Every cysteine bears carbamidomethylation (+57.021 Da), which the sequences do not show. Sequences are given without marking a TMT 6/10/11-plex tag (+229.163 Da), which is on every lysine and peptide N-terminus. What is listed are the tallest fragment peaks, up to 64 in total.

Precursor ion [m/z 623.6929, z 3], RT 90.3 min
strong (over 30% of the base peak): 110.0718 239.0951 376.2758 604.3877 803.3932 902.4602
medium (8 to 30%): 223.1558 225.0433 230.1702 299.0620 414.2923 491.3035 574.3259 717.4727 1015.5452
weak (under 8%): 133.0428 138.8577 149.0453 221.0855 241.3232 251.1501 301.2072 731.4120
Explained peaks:
* 110.0718 = H immonium
* 133.0428 = C(cam) immonium
* 223.1558 = int LH-CO
* 230.1702 = intact tag
* 251.1501 = int LH
* 301.2072 = b1
* 376.2758 = y1
* 414.2923 = b2
* 491.3035 = y2
* 574.3259 = b3
* 604.3877 = y3
* 717.4727 = y4
* 803.3932 = b5
* 902.4602 = b6
* 1015.5452 = b7
Best hit: AICNDVLHLLDK
Match probability: 99%
Also possible: nothing close
Modified residues: only the fixed ones; Mass error: -1.4 ppm; Explained intensity: 82%; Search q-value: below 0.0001; From protein: 14-3-3 protein zeta/delta (ywhaz, B8JLJ3); Protein positions: 91-102; Residues whose order the peaks leave open: N4-D5

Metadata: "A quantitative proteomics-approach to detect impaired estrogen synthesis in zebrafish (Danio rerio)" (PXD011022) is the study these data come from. The biological source of the sample is Danio rerio. The sample: material: testis; time: 21 days exposure. The digest was prepared with trypsin. Mass spectrometer: Q Exactive.